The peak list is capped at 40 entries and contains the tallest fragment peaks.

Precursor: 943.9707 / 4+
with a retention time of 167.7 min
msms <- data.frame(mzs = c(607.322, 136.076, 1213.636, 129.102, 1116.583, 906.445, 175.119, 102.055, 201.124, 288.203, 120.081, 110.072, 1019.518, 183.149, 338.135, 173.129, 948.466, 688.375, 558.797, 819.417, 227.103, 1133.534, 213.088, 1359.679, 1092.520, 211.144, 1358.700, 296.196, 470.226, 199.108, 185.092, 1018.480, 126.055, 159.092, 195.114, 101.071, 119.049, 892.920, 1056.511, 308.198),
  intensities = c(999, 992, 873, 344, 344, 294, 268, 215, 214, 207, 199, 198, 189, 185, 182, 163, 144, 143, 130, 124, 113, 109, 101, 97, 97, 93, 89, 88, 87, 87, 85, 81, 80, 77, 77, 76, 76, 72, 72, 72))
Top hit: ISIESAC(cam)EKQVHEVGLDGTETYLPPLSMSQNLAR
Probability: 0.90
Monoisotopic mass: 3771.8448 Da
Backbone bonds with an ion: 10 of 33
Protein match: Mediator of RNA polymerase II transcription subunit 17 (MED17, Q9NVC6)
Position in protein: 9-42
Peak identities: 175.119: y1 +R, 688.375: y6, 819.417: y7 +M, 906.445: y8 +S, 1019.518: y9 +L, 1116.583: y10 +P, 558.797: y10 2+, 1213.636: y11 +P, 607.322: y11 2+, 201.124: b2 +IS, 1018.480: b9, 948.466: b17 2+, 296.196: b3-H2O, 1133.534: b21-H2O 2+, 173.129: a2, 183.149: LP-CO internal, 195.114: PP internal, 211.144: LP internal, 308.198: LPP internal, 101.071: imm(Q), 102.055: imm(E), 110.072: imm(H), 136.076: imm(Y)

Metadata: The sample originates from Homo sapiens. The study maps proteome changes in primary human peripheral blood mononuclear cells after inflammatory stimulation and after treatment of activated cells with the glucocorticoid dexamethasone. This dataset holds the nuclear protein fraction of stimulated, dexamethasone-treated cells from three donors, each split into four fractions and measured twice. Proteins were proteolysed with trypsin. Fragmentation: HCD.